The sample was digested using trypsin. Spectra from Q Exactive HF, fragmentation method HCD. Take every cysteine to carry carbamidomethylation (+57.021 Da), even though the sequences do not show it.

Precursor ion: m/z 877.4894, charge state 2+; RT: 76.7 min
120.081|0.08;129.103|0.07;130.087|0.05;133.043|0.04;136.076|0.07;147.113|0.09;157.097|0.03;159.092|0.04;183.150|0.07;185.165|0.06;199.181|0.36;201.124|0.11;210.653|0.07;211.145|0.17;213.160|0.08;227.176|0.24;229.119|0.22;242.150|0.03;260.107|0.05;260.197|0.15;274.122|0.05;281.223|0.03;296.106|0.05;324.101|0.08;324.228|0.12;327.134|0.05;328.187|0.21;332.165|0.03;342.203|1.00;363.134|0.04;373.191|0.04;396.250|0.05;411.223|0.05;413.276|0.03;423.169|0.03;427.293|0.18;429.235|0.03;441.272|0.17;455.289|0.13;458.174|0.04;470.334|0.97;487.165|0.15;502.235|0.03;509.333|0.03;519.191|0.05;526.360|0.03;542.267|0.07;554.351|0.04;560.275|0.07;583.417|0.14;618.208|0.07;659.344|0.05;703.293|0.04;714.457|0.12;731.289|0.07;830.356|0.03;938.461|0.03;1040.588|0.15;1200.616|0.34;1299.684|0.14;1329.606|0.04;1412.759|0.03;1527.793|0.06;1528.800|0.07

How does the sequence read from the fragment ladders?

With m/z 877.4894 and charge 2+, the precursor has a neutral mass of 1752.964 Da.

Start at 19.018 (water plus a proton) and follow the y series from the C-terminus:
y1 147.113: +128.095 = K
y2 260.197: +113.084 = L/I
y4 470.334: +210.137 = a gap that could be L/I + P
y5 583.417: +113.083 = L/I
y6 714.457: +131.040 = M
y8 1040.588: +326.131 = a gap consistent with Y + Y
y9 1200.616: +160.028 = C(+57.02)
y10 1299.684: +99.068 = V
y11 1412.759: +113.075 = L/I
y12 1527.793: +115.034 = D
End of the y ladder to MH+: 226.18 = a gap consistent with L/I + L/I

b ladder as read from the N-terminus, with a proton (1.007) as the base:
b2 227.176: +226.169 = a gap consistent with L/I + L/I
b3 342.203: +115.027 = D
b4 455.289: +113.086 = L/I
b5 554.351: +99.062 = V

From these steps alone: <226.169>DLVC<326.131>ML<210.137>LK. Read L as L or I.

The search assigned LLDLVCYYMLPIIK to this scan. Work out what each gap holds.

226.169 Da is LL, whose residues add up to 226.168.
326.131 Da is YY, whose residues add up to 326.127.
210.137 Da is PI, whose residues add up to 210.137.
The whole peptide comes to 1752.956 Da, against 1752.964 measured.

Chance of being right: 99%
Marked peaks: y1-H2O (129.103) | y1-NH3 (130.087) | immonium C(cam) (133.043) | immonium Y (136.076) | y1 (147.113) | int. LP-CO (183.150) | int. LV-CO (185.165) | a2 (199.181) | int. LD-CO (201.124) | int. LP (211.145) | int. LV (213.160) | b2 (227.176) | int. LD (229.119) | int. VC (260.107) | y2 (260.197) | int. CY-CO (296.106) | int. CY (324.101) | int. LPI (324.228) | int. YY (327.134) | int. DLV (328.187) | b3 (342.203) | int. LVC (373.191) | int. VCY (423.169) | a4 (427.293) | int. LDLV (441.272) | b4 (455.289) | int. YYM (458.174) | y4 (470.334) | int. CYY (487.165) | a5 (526.360) | b5 (554.351) | y5 (583.417) | int. CYYM (618.208) | y6 (714.457) | y8 (1040.588) | y9 (1200.616) | y10 (1299.684) | y11 (1412.759) | y12 (1527.793) | y12 isotope (1528.800)